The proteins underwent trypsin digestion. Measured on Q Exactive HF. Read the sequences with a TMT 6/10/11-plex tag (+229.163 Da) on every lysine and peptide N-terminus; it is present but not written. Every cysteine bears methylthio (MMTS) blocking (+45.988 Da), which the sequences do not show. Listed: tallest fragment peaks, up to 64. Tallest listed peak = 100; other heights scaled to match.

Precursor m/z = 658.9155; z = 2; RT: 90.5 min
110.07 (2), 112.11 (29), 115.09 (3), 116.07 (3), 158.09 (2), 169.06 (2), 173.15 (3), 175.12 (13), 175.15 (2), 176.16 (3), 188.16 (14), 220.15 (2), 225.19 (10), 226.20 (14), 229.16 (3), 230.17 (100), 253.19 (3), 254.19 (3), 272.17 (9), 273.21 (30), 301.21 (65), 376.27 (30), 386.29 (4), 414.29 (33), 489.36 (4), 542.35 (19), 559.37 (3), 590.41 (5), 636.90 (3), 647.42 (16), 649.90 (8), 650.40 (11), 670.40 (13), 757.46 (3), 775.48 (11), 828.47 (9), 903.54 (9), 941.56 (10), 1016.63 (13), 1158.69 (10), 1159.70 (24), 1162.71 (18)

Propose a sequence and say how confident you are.
AIQQGTIK 99%

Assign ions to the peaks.
230.17 = tag ion, 273.21 = a1, 301.21 = b1, 376.27 = y1, 386.29 = a2, 414.29 = b2, 489.36 = y2, 542.35 = b3, 590.41 = y3, 647.42 = y4, 649.90 = precursor-H2O^2, 650.40 = precursor-NH3^2, 670.40 = b4, 775.48 = y5, 828.47 = b6, 903.54 = y6, 941.56 = b7, 1016.63 = y7